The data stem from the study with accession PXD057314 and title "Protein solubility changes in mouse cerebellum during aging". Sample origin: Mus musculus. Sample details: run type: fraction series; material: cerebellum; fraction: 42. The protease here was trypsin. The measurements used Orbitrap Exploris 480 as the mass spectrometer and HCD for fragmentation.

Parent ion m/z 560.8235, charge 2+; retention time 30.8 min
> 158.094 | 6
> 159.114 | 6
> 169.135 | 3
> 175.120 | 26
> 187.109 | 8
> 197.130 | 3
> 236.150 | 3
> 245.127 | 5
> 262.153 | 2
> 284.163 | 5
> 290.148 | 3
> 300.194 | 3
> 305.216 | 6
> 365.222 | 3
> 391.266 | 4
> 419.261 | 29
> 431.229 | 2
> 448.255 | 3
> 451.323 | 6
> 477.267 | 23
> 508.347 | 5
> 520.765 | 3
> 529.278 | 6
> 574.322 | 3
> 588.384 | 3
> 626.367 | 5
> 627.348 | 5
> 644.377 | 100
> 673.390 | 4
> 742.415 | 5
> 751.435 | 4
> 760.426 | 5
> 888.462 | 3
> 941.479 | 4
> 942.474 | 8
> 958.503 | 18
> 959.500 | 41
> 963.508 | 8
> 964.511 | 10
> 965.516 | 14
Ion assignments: y(1) +R at 175.120, y(2) +S at 262.153, y(4) +SV at 448.255, y(6) +PV at 644.377, b(2) +(tmtpro)-GD at 477.267, b(3) +P at 574.322, b(4) +V at 673.390, b(5) +S at 760.426, y(1)-NH3 at 158.094, y(2)-NH3 at 245.127, y(4)-NH3 at 431.229, y(6)-H2O at 626.367, y(6)-NH3 at 627.348, b(5)-H2O at 742.415, internal-VS-CO at 159.114, internal-PV-CO at 169.135, internal-VS at 187.109, internal-PV at 197.130, internal-PVS at 284.163, intact tag at 305.216
Leading candidate: (tmtpro)-GDPVSVSR
Probability correct: 0.99
Elemental formula: C41[13C]7H82N12[15N]2O16
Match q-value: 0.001
From protein: Protein-glutamine gamma-glutamyltransferase K (Tgm1, Q9JLF6)
Protein positions: 315-322
Precursor neutral mass: 1119.632 Da